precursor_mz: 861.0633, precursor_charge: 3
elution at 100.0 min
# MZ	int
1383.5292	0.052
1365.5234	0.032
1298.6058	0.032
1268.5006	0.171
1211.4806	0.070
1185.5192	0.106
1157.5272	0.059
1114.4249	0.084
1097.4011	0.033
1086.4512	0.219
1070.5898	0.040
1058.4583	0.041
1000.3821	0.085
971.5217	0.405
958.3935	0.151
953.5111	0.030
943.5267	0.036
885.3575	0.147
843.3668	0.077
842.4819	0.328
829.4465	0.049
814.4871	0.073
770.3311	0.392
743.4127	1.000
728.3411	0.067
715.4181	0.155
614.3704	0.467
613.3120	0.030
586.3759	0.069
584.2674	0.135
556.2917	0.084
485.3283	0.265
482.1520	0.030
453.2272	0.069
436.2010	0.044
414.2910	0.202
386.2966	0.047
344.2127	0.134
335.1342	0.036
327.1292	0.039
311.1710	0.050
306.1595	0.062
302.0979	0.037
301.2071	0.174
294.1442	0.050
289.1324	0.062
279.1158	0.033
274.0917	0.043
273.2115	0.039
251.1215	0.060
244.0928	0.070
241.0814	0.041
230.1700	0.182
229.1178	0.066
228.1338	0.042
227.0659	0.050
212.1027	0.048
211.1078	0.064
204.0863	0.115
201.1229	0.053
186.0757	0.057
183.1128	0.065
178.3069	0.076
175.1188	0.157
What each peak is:
m/z 175.12: y1 +R
m/z 306.16: y2 +M
m/z 453.23: y3 +F
m/z 584.27: y4 +M
m/z 770.33: y6 +GE
m/z 885.36: y7 +D
m/z 1000.38: y8 +D
m/z 1114.42: y9 +N
m/z 1211.48: y10 +P
m/z 1268.50: y11 +G
m/z 1383.53: y12 +D
m/z 301.21: b1 +[TMT6plex]-A
m/z 414.29: b2 +L
m/z 485.33: b3 +A
m/z 614.37: b4 +E
m/z 743.41: b5 +E
m/z 842.48: b6 +V
m/z 971.52: b7 +E
m/z 1070.59: b8 +V
m/z 289.13: y2-NH3
m/z 436.20: y3-NH3
m/z 1097.40: y9-NH3
m/z 1365.52: y12-H2O
m/z 953.51: b7-H2O
m/z 273.21: a1
m/z 386.30: a2
m/z 586.38: a4
m/z 715.42: a5
m/z 814.49: a6
m/z 943.53: a7
m/z 201.12: EV-CO internal
m/z 211.11: EV-H2O internal
m/z 212.10: PN internal
m/z 228.13: VQ internal
m/z 229.12: EV internal
m/z 244.09: QD internal
m/z 251.12: MF-CO internal
m/z 279.12: MF internal
m/z 302.10: DGE internal
m/z 327.13: PND internal
m/z 230.17: cleaved tag
Rank 1: [TMT6plex]-ALAEEVEVQDGPNDDGEMFMR (near certain, 99%)
Modifications: a TMT 6/10/11-plex tag on the N-terminus; Calculated mass: 2580.1675 Da; Precursor mass error: +0.2 ppm; Explained intensity: 77%; Bond coverage: 19 of 20; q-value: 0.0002; Species: Mus musculus; Measured neutral mass: 2580.168 Da

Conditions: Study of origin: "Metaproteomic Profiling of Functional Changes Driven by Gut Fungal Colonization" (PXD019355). Sample from Mus musculus. Sample details: material: jejunal tissue. The enzyme used for digestion was trypsin. Measured on Orbitrap Fusion Lumos (HCD).